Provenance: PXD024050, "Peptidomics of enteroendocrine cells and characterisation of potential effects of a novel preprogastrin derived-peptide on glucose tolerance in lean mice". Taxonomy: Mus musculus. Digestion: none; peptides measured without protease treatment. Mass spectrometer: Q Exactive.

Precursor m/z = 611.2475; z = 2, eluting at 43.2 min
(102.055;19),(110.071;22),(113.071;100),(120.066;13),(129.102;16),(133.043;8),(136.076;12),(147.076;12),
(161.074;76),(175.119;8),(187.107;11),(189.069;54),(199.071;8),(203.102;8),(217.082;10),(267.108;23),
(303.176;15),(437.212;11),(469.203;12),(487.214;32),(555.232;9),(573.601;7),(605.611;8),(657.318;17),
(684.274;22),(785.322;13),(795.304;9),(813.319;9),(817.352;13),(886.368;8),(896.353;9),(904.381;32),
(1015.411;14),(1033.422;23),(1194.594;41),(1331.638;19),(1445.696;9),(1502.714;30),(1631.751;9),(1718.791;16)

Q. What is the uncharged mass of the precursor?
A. 1220.480 Da, where the mass equals 2 times (m/z − 1.00728).

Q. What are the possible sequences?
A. GMESC[Carbamidomethyl]GIHETT
Est. probability: 99%

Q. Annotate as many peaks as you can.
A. 120.066 y1; 487.214 y4; 657.318 y6; 817.352 y7; 904.381 y8; 1033.422 y9; 189.069 b2; 102.055 y1-H2O; 203.102 y2-H2O; 469.203 y4-H2O; 886.368 y8-H2O; 1015.411 y9-H2O; 161.074 a2; 199.071 int. ES-H2O; 217.082 int. ES; 267.108 int. HE; 437.212 int. GIHE; 110.071 immonium H; 133.043 immonium C(cam)